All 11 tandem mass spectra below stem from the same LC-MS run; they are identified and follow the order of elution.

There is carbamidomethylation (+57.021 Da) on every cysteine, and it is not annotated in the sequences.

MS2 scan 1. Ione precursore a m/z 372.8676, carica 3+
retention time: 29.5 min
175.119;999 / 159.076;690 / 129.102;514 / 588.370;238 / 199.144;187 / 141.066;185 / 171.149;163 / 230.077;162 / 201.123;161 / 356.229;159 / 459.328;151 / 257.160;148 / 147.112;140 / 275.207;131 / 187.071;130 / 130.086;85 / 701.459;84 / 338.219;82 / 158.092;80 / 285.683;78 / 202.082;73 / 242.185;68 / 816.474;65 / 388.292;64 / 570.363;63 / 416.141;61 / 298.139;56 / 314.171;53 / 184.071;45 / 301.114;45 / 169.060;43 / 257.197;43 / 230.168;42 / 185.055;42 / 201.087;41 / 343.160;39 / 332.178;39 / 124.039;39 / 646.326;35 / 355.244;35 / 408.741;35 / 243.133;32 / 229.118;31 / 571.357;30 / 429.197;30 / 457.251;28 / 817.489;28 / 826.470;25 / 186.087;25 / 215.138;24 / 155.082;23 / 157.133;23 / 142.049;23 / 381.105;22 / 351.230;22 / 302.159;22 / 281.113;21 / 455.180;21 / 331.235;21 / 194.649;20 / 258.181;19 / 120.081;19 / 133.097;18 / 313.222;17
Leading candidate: DANDIEALKK (prob. 0.99)
Mods: none
Precursor mass error: -1.1 ppm
Share of listed intensity explained: 48%
Backbone bonds with an ion: 8 of 9
Residues whose order the peaks leave open: D1-A2
Fragment annotation: 159.076 a2; 129.102 y1-H2O; 588.370 y5; 459.328 y4; 147.112 y1; 275.207 y2; 187.071 b2; 130.086 y1-NH3; 701.459 y6; 285.683 y5-H2O 2+; 816.474 y7; 388.292 y3; 570.363 y5-H2O; 416.141 b4; 314.171 internal IEA; 301.114 b3; 169.060 b2-H2O; 257.197 y2-H2O; 230.168 y4 2+; 343.160 internal NDI; 408.741 y7 2+; 429.197 internal DIEA; 457.251 y8-NH3 2+; 351.230 y6 2+; 194.649 y3 2+; 258.181 y2-NH3; 313.222 internal ALK

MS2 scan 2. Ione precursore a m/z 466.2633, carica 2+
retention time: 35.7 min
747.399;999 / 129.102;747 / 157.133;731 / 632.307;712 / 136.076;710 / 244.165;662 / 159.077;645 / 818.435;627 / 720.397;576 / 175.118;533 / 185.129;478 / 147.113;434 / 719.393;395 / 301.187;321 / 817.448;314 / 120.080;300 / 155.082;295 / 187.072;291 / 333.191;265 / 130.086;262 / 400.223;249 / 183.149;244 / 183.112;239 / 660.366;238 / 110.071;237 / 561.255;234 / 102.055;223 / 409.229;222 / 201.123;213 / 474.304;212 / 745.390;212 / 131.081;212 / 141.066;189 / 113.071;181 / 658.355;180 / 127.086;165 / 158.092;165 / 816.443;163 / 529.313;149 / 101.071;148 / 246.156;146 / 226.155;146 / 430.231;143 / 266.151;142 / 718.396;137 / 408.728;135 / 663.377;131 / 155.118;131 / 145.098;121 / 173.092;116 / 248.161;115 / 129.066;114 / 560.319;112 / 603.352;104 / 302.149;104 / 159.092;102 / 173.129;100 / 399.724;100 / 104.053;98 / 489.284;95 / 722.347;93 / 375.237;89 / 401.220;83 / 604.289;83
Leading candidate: IASGEVSLR (prob. 0.99)
Mods: none
Precursor mass error: -1.5 ppm
Share of listed intensity explained: 30%
Backbone bonds with an ion: 7 of 8
Residues whose order the peaks leave open: S7-L8
Fragment annotation: 747.399 y7; 157.133 a2; 244.165 a3; 818.435 y8; 175.118 y1; 185.129 b2; 660.366 y6; 102.055 imm E; 474.304 y4; 158.092 y1-NH3; 603.352 y5; 375.237 y3
Apparently also in the isolation window: DAIAMEGPK, 2+, precursor 466.23. Ions: 147.113 y1; 187.072 b2; 301.187 y3; 430.231 y4; 632.307 y6; 745.390 y7

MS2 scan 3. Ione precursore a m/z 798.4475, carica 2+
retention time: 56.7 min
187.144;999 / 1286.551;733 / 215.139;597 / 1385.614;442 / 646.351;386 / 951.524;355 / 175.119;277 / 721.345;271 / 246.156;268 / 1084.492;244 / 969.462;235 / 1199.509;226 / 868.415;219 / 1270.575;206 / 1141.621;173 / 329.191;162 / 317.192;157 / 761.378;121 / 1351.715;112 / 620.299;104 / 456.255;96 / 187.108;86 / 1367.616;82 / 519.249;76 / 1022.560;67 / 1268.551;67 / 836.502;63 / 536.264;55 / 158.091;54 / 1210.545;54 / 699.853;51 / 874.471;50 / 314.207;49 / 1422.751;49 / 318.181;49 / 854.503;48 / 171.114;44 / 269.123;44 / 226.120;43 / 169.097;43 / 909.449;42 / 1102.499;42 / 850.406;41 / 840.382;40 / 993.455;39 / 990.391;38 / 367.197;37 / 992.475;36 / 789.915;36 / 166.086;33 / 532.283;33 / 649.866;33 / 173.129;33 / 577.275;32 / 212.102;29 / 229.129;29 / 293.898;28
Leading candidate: AVERPAVINAISEAR (prob. 0.90)
Mods: none
Precursor mass error: +0.8 ppm
Share of listed intensity explained: 15%
Backbone bonds with an ion: 6 of 14
Residues whose order the peaks leave open: A1-V2, E3-R4, P5-I8, A10-E13
Fragment annotation: 646.351 y6; 175.119 y1; 246.156 y2; 456.255 b4; 836.502 b8; 158.091 y1-NH3; 171.114 b2; 229.129 y2-NH3

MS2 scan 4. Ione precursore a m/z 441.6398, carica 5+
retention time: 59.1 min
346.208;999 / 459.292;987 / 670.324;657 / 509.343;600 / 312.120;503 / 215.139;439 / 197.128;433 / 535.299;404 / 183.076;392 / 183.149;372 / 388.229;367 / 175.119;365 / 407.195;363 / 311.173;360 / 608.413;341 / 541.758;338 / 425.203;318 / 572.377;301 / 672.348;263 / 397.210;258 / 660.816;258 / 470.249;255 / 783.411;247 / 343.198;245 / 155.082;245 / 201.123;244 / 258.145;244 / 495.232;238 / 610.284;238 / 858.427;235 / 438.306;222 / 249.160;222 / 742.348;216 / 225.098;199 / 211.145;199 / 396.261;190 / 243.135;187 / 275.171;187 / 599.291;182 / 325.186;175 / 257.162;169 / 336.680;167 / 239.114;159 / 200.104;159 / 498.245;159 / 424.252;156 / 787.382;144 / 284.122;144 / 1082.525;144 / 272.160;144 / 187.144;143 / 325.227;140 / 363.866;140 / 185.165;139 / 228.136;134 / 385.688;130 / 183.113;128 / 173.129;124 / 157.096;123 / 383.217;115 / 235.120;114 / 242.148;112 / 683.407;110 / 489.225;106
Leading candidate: KPVLAVIYTHSHADHFGGVR (prob. 0.99)
Mods: none
Precursor mass error: -1.1 ppm
Share of listed intensity explained: 34%
Backbone bonds with an ion: 15 of 19
Residues whose order the peaks leave open: K1-V3, G17-V19
Fragment annotation: 509.343 b5; 535.299 y5; 388.229 y4; 175.119 y1; 407.195 y11 3+; 608.413 b6; 541.758 y10 2+; 672.348 y6; 660.816 y12 2+; 495.232 y13 3+; 610.284 y11 2+; 858.427 y8; 438.306 b4; 742.348 y13 2+; 211.145 b4-NH3 2+; 257.162 y2-NH3; 336.680 y6 2+; 498.245 y9 2+; 787.382 y7; 1082.525 y10; 325.227 b3; 385.688 y7-NH3 2+
Apparently also in the isolation window: ELLSPLAESAHR, 3+, precursor 441.57. Ions: 243.135 b2; 383.217 y3; 470.249 y4; 599.291 y5; 670.324 y6; 783.411 y7

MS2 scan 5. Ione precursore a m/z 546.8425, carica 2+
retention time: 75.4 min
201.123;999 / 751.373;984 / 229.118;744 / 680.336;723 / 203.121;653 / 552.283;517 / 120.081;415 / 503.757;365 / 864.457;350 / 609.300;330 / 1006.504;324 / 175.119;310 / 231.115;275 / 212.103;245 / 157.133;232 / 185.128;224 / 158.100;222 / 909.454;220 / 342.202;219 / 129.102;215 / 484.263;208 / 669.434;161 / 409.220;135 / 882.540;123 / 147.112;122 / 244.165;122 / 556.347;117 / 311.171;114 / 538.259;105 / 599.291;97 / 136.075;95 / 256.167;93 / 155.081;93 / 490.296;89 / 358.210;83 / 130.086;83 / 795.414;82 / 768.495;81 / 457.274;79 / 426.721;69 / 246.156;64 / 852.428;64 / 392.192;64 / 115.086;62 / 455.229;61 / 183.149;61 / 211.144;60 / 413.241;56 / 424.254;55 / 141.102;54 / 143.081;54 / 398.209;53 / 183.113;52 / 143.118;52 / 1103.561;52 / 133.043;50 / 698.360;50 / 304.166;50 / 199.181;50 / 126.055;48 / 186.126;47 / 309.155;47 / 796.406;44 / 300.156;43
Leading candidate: IPNVLVVNPK (prob. 0.90)
Mods: none
Precursor mass error: +0.2 ppm
Share of listed intensity explained: 12%
Backbone bonds with an ion: 9 of 9
Residues whose order the peaks leave open: none
Fragment annotation: 129.102 y1-H2O; 669.434 y6; 882.540 y8; 147.112 y1; 244.165 y2; 556.347 y5; 490.296 y9 2+; 358.210 y3; 130.086 y1-NH3; 768.495 y7; 457.274 y4; 183.149 a2; 211.144 b2; 424.254 b4
Apparently also in the isolation window: MVVGFPPGGPVDTHAR, 3+, precursor 546.28. Ions: 175.119 y1; 231.115 b2; 246.156 y2; 484.263 y4; 599.291 y5; 698.360 y6; 795.414 y7; 852.428 y8; 909.454 y9; 1006.504 y10; 1103.561 y11

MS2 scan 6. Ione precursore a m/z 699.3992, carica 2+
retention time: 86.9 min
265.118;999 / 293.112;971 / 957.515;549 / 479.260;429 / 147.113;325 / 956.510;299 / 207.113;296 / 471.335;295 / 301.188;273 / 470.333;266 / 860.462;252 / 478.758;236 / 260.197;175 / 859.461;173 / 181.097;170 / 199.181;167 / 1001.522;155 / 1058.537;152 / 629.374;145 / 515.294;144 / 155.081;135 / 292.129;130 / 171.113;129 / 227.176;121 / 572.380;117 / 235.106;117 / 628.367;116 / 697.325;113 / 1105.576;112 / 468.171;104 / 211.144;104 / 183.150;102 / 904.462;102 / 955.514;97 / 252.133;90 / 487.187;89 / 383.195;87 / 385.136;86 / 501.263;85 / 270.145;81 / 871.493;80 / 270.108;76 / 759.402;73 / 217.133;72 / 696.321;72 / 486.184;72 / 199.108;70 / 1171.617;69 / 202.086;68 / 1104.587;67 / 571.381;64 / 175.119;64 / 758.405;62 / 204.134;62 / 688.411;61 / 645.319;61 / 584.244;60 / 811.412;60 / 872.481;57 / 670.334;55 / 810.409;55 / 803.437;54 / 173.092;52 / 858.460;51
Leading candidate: ILLGPGGFQPATAR (prob. 0.90)
Mods: none
Precursor mass error: +0.8 ppm
Share of listed intensity explained: 10%
Backbone bonds with an ion: 6 of 13
Residues whose order the peaks leave open: G6-Q9, P10-A13
Fragment annotation: 199.181 a2; 1001.522 y10; 1058.537 y11; 515.294 y5; 227.176 b2; 904.462 y9; 501.263 y10 2+; 1171.617 y12; 175.119 y1
Apparently also in the isolation window: YEFPGDDTPIIK, 2+, precursor 697.85. Ions: 147.113 y1; 260.197 y2; 293.112 b2; 470.333 y4; 571.381 y5; 858.460 y8; 955.514 y9

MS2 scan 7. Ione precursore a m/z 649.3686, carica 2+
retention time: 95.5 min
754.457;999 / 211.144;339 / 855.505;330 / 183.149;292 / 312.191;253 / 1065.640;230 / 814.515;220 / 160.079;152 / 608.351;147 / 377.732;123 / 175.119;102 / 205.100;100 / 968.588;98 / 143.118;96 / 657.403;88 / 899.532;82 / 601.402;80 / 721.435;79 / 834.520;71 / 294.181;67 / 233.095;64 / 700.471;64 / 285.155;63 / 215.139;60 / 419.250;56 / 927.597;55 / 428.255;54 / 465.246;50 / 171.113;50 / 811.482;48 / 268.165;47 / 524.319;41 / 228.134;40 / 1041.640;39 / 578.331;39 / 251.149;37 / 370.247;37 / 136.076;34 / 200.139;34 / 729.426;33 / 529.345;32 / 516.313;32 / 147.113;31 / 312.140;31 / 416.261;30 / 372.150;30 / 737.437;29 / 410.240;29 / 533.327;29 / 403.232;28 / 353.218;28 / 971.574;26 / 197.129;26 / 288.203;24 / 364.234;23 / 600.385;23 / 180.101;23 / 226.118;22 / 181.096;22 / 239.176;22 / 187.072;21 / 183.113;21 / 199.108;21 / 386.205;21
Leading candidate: MTPLTPGALAGIR (prob. 0.99)
Mods: none
Precursor mass error: +0.2 ppm
Share of listed intensity explained: 68%
Backbone bonds with an ion: 10 of 12
Residues whose order the peaks leave open: M1-T2, A10-G11
Fragment annotation: 754.457 y8; 211.144 internal PL; 855.505 y9; 183.149 internal PL-CO; 312.191 internal TPL; 1065.640 y11; 377.732 y8 2+; 175.119 y1; 205.100 a2; 968.588 y10; 143.118 internal GI-CO; 657.403 y7; 294.181 internal TPL-H2O; 233.095 b2; 215.139 internal LT; 419.250 y9-H2O 2+; 428.255 y9 2+; 171.113 internal GI; 524.319 y11-H2O 2+; 529.345 y5; 312.140 b3-H2O; 416.261 y4; 737.437 y8-NH3; 410.240 internal PGALA; 533.327 y11 2+; 197.129 internal LT-H2O; 288.203 y2; 600.385 y6; 226.118 internal PGA; 181.096 internal TP-H2O; 199.108 internal TP
Apparently also in the isolation window: AGENINVTLVLR, 2+, precursor 649.87. Ions: 372.150 b4; 601.402 y5; 700.471 y6; 814.515 y7; 927.597 y8; 1041.640 y9

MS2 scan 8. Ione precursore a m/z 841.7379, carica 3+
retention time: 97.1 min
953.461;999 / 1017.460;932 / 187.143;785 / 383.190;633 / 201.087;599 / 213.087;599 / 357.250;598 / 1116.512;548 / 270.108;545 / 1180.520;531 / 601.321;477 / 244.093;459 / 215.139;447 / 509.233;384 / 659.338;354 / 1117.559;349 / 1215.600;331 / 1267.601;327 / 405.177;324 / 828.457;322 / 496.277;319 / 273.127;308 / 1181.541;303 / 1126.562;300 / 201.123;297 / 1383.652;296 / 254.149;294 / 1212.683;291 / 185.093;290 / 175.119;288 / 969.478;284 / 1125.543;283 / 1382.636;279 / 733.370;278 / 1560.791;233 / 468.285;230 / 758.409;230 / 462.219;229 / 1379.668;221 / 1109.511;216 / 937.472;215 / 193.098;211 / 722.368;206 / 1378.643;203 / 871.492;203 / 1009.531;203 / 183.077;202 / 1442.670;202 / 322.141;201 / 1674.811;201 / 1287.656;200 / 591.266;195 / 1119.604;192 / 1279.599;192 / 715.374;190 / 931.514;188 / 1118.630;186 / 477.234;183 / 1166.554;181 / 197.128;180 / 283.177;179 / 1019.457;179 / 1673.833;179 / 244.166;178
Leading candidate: EALSGQPGVELYVYPGM(ox)DHAFAR (prob. 0.90)
Mods: oxidation on M17
Precursor mass error: +0.7 ppm
Share of listed intensity explained: 36%
Backbone bonds with an ion: 8 of 22
Residues whose order the peaks leave open: E1-A2, L3-Q6, P7-L11, P15-D18, H19-A22
Fragment annotation: 953.461 y9-CH4SO; 1017.460 y9; 383.190 b4-H2O; 201.087 b2; 1180.520 y10; 601.321 y5; 509.233 y9 2+; 659.338 internal PGVELY; 1215.600 y11-CH4SO; 496.277 internal PGVEL; 254.149 internal PGV; 175.119 y1; 969.478 y17 2+; 937.472 y17-CH4SO 2+; 183.077 b2-H2O; 1442.670 y12; 1279.599 y11; 477.234 y9-CH4SO 2+

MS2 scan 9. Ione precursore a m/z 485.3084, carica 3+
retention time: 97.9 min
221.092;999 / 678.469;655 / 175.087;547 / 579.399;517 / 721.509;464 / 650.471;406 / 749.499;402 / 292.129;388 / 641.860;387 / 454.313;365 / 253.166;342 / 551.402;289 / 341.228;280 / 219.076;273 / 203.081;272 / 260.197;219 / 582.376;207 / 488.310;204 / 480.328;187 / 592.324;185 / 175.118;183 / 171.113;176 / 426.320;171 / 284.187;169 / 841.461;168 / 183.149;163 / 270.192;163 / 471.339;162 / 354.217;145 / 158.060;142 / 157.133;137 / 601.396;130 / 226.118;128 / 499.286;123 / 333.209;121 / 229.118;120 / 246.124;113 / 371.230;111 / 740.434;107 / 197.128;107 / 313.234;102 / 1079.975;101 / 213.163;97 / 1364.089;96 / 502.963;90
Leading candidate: RAILQTGLIVELK (prob. 0.98)
Mods: none
Precursor mass error: +0.4 ppm
Share of listed intensity explained: 18%
Backbone bonds with an ion: 7 of 12
Residues whose order the peaks leave open: R1-I3, T6-G7, V10-E11, L12-K13
Fragment annotation: 454.313 b4; 341.228 b3; 260.197 y2; 582.376 b5; 488.310 y4; 426.320 a4; 601.396 y5; 333.209 b6-H2O 2+; 371.230 y3-H2O; 740.434 b7; 313.234 a3

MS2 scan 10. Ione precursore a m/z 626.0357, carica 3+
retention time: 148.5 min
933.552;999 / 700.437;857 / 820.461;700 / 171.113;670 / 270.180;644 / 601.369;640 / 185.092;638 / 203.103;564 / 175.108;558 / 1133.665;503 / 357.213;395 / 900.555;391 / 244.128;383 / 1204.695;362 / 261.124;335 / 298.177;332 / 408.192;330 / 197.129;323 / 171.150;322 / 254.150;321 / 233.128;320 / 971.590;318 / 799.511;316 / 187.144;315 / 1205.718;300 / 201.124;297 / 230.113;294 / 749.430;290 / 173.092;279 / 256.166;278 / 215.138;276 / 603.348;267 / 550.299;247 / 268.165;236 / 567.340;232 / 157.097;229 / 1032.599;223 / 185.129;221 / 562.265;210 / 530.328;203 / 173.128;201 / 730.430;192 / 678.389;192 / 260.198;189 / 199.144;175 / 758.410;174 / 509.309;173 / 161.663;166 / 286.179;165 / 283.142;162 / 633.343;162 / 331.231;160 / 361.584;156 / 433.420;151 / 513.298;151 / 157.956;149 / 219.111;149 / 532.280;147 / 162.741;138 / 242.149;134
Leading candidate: TTLTAAIATVLAAKFGGAAK (prob. 0.90)
Mods: none
Precursor mass error: +1.2 ppm
Share of listed intensity explained: 38%
Backbone bonds with an ion: 9 of 19
Residues whose order the peaks leave open: L3-T4, A5-I7, T9-V10, F15-K20
Fragment annotation: 933.552 y10; 820.461 y9; 185.092 b2-H2O; 203.103 b2; 175.108 a2; 1133.665 y12; 357.213 internal LTAA; 244.128 internal TAA; 1204.695 y13; 298.177 b3-H2O; 201.124 y2-NH3; 749.430 y8; 256.166 internal AAI; 550.299 y6; 567.340 y12 2+; 730.430 y16 2+; 678.389 y7
Apparently also in the isolation window: GLVVEPYFATVVAAQALK, 3+, precursor 626.02. Ions: 171.113 b2; 260.198 y2; 270.180 b3; 331.231 y3; 530.328 y5; 601.369 y6; 700.437 y7; 758.410 b7; 900.555 y9; 971.590 y10

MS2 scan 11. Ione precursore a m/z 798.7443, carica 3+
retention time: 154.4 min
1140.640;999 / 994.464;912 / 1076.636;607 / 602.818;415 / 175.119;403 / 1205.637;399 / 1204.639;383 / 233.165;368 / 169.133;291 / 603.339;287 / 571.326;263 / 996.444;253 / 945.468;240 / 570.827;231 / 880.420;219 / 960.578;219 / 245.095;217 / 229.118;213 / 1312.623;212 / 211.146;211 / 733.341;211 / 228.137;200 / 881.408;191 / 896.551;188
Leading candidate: FIGMHFFNPVPM(ox)M(ox)ALVELIR (prob. 0.90)
Mods: oxidation on M12 and oxidation on M13
Precursor mass error: +0.5 ppm
Share of listed intensity explained: 61%
Backbone bonds with an ion: 5 of 19
Residues whose order the peaks leave open: F1-F6, P9-V10, P11-I19
Fragment annotation: 1140.640 y10-CH4SO; 994.464 b8; 602.818 y10 2+; 175.119 y1; 1205.637 y10 iso1; 1204.639 y10; 233.165 a2; 571.326 y10-CH4SO 2+ iso1; 570.827 y10-CH4SO 2+; 880.420 b7; 733.341 b6; 896.551 y8-CH4SO

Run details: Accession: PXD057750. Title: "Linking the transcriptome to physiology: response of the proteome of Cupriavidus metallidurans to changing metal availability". The sample analysed here came from Cupriavidus metallidurans CH34. Experimental condition: medium: Tris-buffered mineral salt medium with sodium gluconate. Enzyme used for proteolysis: trypsin. MS/MS on Orbitrap Exploris 480, fragmentation by HCD.